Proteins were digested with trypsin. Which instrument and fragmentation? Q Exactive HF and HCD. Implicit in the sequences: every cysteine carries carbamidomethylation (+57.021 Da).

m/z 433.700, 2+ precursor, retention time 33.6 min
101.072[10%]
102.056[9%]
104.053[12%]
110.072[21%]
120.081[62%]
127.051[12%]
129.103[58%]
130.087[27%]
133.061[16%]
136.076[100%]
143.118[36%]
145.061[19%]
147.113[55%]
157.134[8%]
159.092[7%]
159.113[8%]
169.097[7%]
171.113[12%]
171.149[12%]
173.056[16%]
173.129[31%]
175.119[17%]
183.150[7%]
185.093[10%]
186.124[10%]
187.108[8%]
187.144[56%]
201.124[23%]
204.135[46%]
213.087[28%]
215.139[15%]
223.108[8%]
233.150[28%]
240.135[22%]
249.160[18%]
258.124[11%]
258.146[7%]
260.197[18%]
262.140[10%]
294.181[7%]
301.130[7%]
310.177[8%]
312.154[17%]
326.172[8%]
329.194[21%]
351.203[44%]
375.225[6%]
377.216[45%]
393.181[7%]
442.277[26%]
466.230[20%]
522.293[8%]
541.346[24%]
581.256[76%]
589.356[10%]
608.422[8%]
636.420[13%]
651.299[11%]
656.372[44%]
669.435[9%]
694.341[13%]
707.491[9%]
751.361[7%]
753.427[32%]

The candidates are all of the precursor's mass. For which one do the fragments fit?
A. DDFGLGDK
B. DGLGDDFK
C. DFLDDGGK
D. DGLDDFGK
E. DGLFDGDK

Answer: D
The matched b and y ions number 3 for A, 6 for B, 3 for C, 8 for D and 6 for E.

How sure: high
Annotation:
y1 147.113
y2 204.135
y3 351.203
y4 466.230
y5 581.256
y6 694.341
y7 751.361
b2 173.056
y1-18 129.103
y1-17 130.087
y2-18 186.124
y2-17 187.108
a2 145.061
a3 258.146
immonium F 120.081